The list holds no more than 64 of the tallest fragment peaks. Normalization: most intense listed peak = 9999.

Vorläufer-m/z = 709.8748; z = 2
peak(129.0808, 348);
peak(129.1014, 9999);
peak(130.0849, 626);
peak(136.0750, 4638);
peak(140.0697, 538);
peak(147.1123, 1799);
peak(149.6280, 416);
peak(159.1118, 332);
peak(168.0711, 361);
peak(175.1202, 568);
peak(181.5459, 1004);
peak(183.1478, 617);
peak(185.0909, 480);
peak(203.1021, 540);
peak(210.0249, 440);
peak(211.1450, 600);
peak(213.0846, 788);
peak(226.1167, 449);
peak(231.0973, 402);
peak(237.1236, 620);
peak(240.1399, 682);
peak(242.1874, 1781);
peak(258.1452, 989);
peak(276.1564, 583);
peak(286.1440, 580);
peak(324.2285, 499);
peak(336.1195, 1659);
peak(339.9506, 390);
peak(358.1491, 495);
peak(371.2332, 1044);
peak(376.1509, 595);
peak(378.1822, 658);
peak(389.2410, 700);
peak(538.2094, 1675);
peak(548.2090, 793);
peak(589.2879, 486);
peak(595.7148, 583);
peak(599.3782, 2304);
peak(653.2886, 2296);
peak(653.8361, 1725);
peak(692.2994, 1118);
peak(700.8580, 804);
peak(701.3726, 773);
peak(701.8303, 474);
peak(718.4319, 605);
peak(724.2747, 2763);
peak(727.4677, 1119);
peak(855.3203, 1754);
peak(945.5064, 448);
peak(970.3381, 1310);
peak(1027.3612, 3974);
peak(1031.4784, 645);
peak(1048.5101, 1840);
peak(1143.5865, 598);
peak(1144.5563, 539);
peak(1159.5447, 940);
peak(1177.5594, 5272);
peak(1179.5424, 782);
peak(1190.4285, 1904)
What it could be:
* LKECCDKPLLEK: 99%
Chemical formula: C61H107N15O19S2 | Explained intensity: 45% | Backbone bonds with an ion: 8 of 11 | Residues whose order the peaks leave open: L1-K2, C5-D6, P8-L9
Peak assignments: {"147.1123": "y1", "276.1564": "y2", "389.2410": "y3", "599.3782": "y5", "727.4677": "y6", "945.5064": "y8", "1048.5101": "y9", "1177.5594": "y10", "589.2879": "y10(2+)", "242.1874": "b2", "371.2332": "b3", "1143.5865": "b10", "129.1014": "y1-H2O", "130.0849": "y1-NH3", "258.1452": "y2-H2O", "1031.4784": "y9-NH3", "1159.5447": "y10-H2O", "700.8580": "p-H2O(2+)", "701.3726": "p-NH3(2+)", "324.2285": "internal-PLL"}

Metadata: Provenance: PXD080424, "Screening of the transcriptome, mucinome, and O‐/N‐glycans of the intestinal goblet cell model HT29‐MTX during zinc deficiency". The specimen is from Homo sapiens. The sample was digested using trypsin. Tandem mass spectra were obtained on Orbitrap Eclipse by means of HCD fragmentation.